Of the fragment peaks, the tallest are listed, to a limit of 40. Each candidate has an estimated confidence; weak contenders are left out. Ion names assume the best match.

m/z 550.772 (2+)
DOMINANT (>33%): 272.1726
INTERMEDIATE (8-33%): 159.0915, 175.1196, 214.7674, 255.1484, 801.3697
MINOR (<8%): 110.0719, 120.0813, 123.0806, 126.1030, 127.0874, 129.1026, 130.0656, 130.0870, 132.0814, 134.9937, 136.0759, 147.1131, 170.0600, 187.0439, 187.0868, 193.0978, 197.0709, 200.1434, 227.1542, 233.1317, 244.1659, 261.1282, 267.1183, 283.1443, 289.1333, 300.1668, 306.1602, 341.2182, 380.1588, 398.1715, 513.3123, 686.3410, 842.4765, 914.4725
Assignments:
* 159.09 = immonium W
* 175.12 = y1
* 255.15 = y2-NH3
* 272.17 = y2
* 300.17 = b2
* 686.34 = y6
* 801.37 = y7
* 914.47 = y8
Call: WIDALS[Formyl]DPR
Confidence: 85%
Competing matches: other 15%
PTMs: formylation on S6 | Calculated monoisotopic mass: 1099.5298 Da | Matched intensity: 56% | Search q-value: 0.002 | Source protein: Catalase (LOC100826491, I1HA44) | Taxon: Brachypodium distachyon | Measured neutral mass: 1099.529 Da | Residues the ladder does not order: A4-D7

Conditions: Species: Brachypodium distachyon. Sample details: material: leaf; health: healthy; extract: co-immunoprecipitation eluate, in-gel trypsin digest. The digestion used trypsin. Tandem mass spectra were obtained on Q Exactive HF. The software merged each recognised isotope cluster into one peak at charge 1.